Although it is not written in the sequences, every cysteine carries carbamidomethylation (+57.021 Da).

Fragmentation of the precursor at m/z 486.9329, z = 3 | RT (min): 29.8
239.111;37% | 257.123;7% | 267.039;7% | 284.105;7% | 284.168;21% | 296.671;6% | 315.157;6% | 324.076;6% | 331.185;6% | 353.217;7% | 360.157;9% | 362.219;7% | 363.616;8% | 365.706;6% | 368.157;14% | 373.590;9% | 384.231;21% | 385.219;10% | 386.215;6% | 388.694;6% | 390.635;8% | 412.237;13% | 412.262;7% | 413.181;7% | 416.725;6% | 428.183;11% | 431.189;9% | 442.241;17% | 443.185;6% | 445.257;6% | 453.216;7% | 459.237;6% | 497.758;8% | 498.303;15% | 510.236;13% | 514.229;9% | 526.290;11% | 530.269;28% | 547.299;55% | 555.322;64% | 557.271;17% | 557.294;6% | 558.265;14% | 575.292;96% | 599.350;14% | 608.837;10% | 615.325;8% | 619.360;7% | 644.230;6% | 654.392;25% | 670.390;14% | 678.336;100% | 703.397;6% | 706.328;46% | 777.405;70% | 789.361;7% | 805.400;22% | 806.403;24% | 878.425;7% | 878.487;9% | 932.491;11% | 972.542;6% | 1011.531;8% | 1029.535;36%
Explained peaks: y2 (284.168); y3 (385.219); y4 (442.241); a5 (547.299); y5 (555.322); b5-NH3 (558.265); b5 (575.292); y6 (654.392); a6 (678.336); b6 (706.328); a7 (777.405); b7 (805.400); y9-H2O (1029.535)
Call: RPSAYMVVLGTHK (99%)
Molecular formula: C65H107N19O17S | Theoretical neutral mass: 1457.7813 Da | Cleavages seen: 7 of 12 | Protein: Plasminogen (LOC115174819, A0A673Z8P0) | Measured neutral mass: 1457.777 Da | Residues the ladder does not order: R1-Y5, H12-K13

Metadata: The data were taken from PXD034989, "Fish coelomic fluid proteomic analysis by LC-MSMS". For digestion, trypsin was used. The measurements were made on timsTOF Pro.